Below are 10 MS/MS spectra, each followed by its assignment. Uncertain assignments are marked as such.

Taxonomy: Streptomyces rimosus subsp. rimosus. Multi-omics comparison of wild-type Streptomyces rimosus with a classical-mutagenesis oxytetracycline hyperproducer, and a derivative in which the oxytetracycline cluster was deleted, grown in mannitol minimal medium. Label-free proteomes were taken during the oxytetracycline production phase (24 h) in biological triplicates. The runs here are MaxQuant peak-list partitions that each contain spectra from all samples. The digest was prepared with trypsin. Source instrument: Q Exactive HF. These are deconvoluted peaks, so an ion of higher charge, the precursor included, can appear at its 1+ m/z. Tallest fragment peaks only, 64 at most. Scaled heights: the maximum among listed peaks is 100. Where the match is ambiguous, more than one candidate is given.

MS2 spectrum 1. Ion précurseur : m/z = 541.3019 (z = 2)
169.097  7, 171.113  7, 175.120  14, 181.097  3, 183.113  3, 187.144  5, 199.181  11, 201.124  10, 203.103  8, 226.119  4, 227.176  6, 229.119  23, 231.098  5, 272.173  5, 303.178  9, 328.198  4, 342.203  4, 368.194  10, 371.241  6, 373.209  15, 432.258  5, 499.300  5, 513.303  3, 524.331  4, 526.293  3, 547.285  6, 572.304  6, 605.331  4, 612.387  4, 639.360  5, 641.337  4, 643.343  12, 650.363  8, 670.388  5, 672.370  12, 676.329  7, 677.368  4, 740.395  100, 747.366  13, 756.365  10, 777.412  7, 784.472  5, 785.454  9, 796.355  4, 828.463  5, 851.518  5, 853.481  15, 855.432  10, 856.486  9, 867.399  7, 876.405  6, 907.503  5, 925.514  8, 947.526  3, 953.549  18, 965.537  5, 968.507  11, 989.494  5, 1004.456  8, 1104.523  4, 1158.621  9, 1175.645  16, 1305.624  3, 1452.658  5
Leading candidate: IDLPAAQPEK
Certainty: 0.80
Close rivals: anything else 0.20
Labelled peaks:
201.124 → a2
229.119 → b2
342.203 → b3
368.194 → PAAQ internal
373.209 → y3
572.304 → y5
643.343 → y6
740.395 → y7
853.481 → y8
968.507 → y9

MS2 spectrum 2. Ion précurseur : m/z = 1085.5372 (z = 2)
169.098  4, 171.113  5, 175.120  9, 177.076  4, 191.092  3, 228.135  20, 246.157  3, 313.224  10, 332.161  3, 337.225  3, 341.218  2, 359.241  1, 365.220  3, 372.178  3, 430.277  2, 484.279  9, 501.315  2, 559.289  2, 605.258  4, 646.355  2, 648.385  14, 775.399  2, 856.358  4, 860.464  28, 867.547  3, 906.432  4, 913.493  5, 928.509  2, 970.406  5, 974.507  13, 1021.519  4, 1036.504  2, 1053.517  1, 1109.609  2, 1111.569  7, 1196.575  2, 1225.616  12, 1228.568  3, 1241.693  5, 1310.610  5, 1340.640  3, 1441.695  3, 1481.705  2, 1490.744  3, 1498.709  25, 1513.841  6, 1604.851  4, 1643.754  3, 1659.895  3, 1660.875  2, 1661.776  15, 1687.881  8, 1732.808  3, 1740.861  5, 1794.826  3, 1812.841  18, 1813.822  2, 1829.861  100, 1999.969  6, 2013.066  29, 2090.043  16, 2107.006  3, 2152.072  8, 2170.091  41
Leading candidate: VAGLPAYGTDNHNPDFAAIAR
Certainty: 0.99
Intensity explained: 62%; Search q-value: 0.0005
Labelled peaks:
169.098 → PA internal
171.113 → b2
175.120 → y1
228.135 → b3
246.157 → y2
313.224 → a4
332.161 → PAY internal
341.218 → b4
359.241 → y3
430.277 → y4
501.315 → y5
605.258 → PAYGTD internal
648.385 → y6
860.464 → y8
906.432 → b18(2+)
974.507 → y9
1111.569 → y10
1196.575 → b12
1225.616 → y11
1310.610 → b13
1340.640 → y12
1441.695 → y13
1498.709 → y14
1643.754 → y15-H2O
1661.776 → y15
1732.808 → y16
1794.826 → b18-NH3
1812.841 → y17-NH3
1829.861 → y17
1999.969 → y19

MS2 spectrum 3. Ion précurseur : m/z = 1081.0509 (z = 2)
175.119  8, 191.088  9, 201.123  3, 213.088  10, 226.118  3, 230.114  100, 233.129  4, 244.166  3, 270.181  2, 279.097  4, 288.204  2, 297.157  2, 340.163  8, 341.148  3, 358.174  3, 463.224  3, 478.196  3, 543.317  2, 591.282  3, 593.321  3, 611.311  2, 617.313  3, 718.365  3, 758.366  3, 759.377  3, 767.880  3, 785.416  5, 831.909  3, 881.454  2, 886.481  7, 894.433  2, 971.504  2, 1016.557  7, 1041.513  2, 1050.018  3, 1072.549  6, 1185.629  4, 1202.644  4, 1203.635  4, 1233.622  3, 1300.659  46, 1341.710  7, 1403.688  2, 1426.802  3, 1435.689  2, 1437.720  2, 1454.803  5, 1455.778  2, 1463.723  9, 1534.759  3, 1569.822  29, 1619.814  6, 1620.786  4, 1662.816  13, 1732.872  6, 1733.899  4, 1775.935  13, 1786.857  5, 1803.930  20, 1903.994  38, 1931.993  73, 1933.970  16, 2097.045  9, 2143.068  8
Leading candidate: LGVPYAERPGTTVIDYAQPN
Certainty: 0.90
Intensity explained: 61%; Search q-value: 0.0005
Labelled peaks:
201.123 → TV internal
213.088 → y2-NH3
226.118 → QP internal
230.114 → y2
270.181 → b3
279.097 → DY internal
297.157 → AQP internal
340.163 → y3-H2O
341.148 → y3-NH3
358.174 → y3
478.196 → DYAQ internal
785.416 → b15(2+)
886.481 → b8
1072.549 → p-NH3(2+)
1341.710 → b13
1426.802 → a14
1454.803 → b14
1569.822 → b15
1732.872 → b16
1775.935 → a17
1803.930 → b17
1903.994 → a18
1931.993 → b18

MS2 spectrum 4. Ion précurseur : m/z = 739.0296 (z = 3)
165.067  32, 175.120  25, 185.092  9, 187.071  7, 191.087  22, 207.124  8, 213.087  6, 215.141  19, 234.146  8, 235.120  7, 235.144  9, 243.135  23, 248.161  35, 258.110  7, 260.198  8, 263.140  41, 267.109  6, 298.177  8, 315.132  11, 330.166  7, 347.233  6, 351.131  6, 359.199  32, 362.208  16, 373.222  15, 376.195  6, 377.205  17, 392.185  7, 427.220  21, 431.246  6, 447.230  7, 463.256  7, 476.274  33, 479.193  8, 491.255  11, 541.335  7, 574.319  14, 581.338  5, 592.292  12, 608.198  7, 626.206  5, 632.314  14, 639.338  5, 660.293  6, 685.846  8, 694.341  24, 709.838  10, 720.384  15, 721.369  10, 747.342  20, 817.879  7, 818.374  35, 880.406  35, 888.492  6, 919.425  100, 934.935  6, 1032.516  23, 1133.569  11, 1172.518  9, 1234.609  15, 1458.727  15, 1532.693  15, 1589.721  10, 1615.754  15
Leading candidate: RRHEDADYEFVNTPHISK via the M+1 peak
Certainty: 0.98
Intensity explained: 17%; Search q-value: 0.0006
Labelled peaks:
234.146 → y2
347.233 → y3
581.338 → y5
660.293 → b10(2+)
694.341 → b5
709.838 → b11(2+)
818.374 → y14(2+)
880.406 → b7
1172.518 → b9
1532.693 → b12
1615.754 → b13-H2O

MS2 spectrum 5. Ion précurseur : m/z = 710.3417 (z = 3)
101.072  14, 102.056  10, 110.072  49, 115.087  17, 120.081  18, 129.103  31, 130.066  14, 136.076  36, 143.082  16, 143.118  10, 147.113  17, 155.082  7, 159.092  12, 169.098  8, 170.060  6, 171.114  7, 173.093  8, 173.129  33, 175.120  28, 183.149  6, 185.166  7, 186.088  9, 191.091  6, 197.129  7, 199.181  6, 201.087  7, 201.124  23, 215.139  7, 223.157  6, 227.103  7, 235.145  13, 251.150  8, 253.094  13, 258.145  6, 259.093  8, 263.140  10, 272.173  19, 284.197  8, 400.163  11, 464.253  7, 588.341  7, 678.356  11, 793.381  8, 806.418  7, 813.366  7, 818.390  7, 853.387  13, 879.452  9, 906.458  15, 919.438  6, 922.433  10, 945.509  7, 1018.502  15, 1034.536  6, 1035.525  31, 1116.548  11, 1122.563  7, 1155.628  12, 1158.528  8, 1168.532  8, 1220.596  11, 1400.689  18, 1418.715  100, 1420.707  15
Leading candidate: AAEELVFHDPTTGAAN[+0.9840]DIEK
Certainty: 0.75
Close rivals: anything else 0.25
Labelled peaks:
102.056 → imm. E
110.072 → imm. H
115.087 → a2
120.081 → imm. F
129.103 → y1-H2O
143.082 → b2
147.113 → y1
258.145 → y2-H2O
818.390 → y8
919.438 → y9

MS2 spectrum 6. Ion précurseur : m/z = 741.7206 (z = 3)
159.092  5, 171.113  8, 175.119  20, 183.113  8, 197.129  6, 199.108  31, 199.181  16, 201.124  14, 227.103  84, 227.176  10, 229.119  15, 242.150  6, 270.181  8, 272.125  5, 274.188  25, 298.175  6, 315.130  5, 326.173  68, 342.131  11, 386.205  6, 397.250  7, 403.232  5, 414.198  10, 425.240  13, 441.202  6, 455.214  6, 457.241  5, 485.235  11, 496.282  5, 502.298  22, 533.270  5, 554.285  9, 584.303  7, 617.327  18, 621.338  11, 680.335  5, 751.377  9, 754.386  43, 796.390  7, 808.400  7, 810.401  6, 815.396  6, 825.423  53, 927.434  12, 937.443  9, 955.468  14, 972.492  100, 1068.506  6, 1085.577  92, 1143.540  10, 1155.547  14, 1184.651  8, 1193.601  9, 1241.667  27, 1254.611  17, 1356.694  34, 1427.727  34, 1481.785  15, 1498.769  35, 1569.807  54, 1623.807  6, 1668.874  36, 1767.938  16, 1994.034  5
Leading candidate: LDPEVVAAADGVIFAHDVEVR via the M+1 peak
Certainty: 0.99
Intensity explained: 81%; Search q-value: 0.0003
Labelled peaks:
171.113 → VA internal
175.119 → y1
199.108 → PE-CO internal
201.124 → a2
227.103 → PE internal
229.119 → b2
242.150 → VAA internal
270.181 → VVA internal
272.125 → DGV internal
274.188 → y2
298.175 → a3
315.130 → AADG internal
326.173 → b3
342.131 → DPE internal
386.205 → y3-NH3
403.232 → y3
425.240 → PEVV internal
441.202 → DPEV internal
455.214 → b4
502.298 → y4
554.285 → b5
617.327 → y5
621.338 → y11(2+)
754.386 → y6
808.400 → y7-NH3
825.423 → y7
955.468 → y8-NH3
972.492 → y8
1085.577 → y9
1184.651 → y10
1241.667 → y11
1356.694 → y12
1427.727 → y13
1498.769 → y14
1569.807 → y15
1668.874 → y16
1767.938 → y17
1994.034 → y19

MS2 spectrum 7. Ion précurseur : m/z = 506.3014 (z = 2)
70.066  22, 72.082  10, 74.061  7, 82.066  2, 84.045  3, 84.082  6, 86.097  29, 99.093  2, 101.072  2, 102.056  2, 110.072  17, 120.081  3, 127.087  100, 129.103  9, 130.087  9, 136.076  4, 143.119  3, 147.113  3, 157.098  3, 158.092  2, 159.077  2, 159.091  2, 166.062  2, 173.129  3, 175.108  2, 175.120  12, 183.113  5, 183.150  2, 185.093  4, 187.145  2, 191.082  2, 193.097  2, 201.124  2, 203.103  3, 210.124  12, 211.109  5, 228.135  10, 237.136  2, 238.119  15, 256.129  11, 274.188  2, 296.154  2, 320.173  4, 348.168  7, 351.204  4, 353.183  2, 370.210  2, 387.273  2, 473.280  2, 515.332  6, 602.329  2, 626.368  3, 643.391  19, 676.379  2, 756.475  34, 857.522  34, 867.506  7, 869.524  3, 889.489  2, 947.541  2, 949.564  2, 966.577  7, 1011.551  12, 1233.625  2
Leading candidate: unassigned

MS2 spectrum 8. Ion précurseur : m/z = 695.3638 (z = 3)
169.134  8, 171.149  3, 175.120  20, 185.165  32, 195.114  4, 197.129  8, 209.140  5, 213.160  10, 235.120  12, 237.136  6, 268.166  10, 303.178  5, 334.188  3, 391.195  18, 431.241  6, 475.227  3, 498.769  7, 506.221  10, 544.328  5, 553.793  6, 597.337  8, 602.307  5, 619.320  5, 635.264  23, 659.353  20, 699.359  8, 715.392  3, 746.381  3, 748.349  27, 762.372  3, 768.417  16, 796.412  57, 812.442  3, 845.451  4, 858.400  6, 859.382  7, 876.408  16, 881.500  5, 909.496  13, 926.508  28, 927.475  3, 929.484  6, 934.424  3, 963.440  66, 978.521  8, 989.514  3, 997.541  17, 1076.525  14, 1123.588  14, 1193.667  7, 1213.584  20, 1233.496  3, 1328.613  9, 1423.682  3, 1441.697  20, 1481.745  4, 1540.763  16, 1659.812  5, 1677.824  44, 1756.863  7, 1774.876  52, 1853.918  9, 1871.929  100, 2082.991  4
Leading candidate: IVPPHVLDHLSQLEDTDR
Certainty: 0.99
Intensity explained: 71%; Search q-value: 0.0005
Labelled peaks:
169.134 → VP-CO internal
175.120 → y1
185.165 → a2
195.114 → PP internal
197.129 → VP internal
209.140 → HV-CO internal
213.160 → b2
235.120 → PH internal
237.136 → HV internal
334.188 → PHV internal
391.195 → y3
431.241 → VPPH internal
506.221 → y4
544.328 → b5
635.264 → y5
659.353 → PPHVLD internal
699.359 → PHVLDH internal
748.349 → y6
762.372 → y13-NH3(2+)
858.400 → y7-H2O
859.382 → y7-NH3
876.408 → y7
963.440 → y8
1076.525 → y9
1213.584 → y10
1328.613 → y11
1423.682 → y12-H2O
1441.697 → y12
1540.763 → y13
1659.812 → y14-H2O
1677.824 → y14
1756.863 → y15-H2O
1774.876 → y15
1853.918 → y16-H2O
1871.929 → y16

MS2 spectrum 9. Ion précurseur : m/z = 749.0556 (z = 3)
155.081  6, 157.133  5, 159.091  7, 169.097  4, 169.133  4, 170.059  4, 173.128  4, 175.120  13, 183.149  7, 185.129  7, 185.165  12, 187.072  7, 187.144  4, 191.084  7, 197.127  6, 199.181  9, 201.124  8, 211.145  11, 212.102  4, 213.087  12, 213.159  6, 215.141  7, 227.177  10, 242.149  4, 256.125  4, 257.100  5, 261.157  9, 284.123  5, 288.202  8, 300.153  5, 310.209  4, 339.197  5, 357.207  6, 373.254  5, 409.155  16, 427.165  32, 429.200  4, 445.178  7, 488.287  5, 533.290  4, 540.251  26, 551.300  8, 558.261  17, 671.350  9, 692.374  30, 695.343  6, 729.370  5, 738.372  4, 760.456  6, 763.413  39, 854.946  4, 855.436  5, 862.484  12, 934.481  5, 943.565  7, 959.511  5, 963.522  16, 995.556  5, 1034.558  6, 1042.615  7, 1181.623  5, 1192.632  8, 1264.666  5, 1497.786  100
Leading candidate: C[+39.9949]LSTLLVPDAGTATVAGFDVVR
Certainty: 0.75
Close rivals: anything else 0.25
Labelled peaks:
175.120 → y1
257.100 → b2
284.123 → PDA internal
373.254 → y3
427.165 → b4-H2O
445.178 → b4
488.287 → y4
540.251 → b5-H2O
558.261 → b5
671.350 → b6
692.374 → y6
729.370 → y15-H2O(2+)
738.372 → y15(2+)
763.413 → y7
862.484 → y8
963.522 → y9
1034.558 → y10
1192.632 → y12

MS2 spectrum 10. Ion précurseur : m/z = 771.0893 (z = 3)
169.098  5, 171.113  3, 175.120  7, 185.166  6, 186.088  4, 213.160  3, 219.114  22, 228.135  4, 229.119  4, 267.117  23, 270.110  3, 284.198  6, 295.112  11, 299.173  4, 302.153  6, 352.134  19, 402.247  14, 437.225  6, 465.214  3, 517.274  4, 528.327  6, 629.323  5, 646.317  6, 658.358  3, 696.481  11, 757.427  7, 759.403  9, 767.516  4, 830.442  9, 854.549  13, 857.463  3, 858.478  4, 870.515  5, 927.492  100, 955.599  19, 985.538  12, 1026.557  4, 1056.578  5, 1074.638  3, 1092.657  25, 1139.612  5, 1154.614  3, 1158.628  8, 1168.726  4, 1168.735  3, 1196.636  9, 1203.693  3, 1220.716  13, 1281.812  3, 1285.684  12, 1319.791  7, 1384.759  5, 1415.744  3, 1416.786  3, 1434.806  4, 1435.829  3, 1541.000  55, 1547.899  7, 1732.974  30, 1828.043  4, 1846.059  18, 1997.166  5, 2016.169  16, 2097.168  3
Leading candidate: YMGLLGQLDVQHTSAPVLIVR via the M+1 peak
Certainty: 0.85
Close rivals: anything else 0.15
Intensity explained: 42%; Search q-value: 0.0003
Labelled peaks:
175.120 → y1
267.117 → a2
284.198 → GLL internal
295.112 → b2
299.173 → LGQ internal
302.153 → MGL internal
352.134 → b3
437.225 → a4
465.214 → b4
696.481 → y6
767.516 → y7
854.549 → y8
858.478 → y16-NH3(2+)
955.599 → y9
1074.638 → y10-H2O
1092.657 → y10
1203.693 → y11-NH3
1220.716 → y11
1319.791 → y12
1434.806 → y13
1547.899 → y14
1732.974 → y16
1828.043 → y17-H2O
1846.059 → y17
2016.169 → y19